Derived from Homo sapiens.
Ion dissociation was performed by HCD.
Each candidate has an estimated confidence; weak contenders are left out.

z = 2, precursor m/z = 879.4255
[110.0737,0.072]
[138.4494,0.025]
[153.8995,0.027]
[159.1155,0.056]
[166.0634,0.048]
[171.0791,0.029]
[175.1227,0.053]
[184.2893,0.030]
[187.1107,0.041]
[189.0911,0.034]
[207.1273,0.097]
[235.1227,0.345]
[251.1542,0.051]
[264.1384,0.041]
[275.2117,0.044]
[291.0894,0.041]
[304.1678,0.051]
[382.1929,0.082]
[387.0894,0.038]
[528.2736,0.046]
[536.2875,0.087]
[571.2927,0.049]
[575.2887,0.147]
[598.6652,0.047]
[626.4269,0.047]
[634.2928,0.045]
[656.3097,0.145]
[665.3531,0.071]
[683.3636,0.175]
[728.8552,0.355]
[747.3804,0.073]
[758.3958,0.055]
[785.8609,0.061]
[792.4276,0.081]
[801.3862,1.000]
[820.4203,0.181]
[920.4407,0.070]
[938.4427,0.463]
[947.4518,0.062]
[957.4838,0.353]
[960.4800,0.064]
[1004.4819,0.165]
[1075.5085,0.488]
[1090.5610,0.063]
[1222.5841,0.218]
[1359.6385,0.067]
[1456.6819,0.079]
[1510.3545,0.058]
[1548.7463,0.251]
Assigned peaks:
mz,ion
110.0737,imm(H)
171.0791,b2-H2O+
189.0911,b2+
207.1273,internal PH-CO
235.1227,internal PH
382.1929,internal PHF
536.2875,b5+
571.2927,internal PETSR
575.2887,y5+
665.3531,b6-H2O+
683.3636,b6+
728.8552,y12++
792.4276,a7+
801.3862,y7+
820.4203,b7+
920.4407,y8-H2O+
938.4427,y8+
957.4838,b8+
1075.5085,y9+
1222.5841,y10+
1359.6385,y11+
1456.6819,y12+
Top candidate: TSLPHFHHPETSRPD
Match confidence: secure
Formula: C77H112N24O24 | Error: +4.7 ppm | Intensity explained: 72% | From protein: Dematin (DMTN, Q08495) | Taxon: Homo sapiens | Measured neutral mass: 1756.836 Da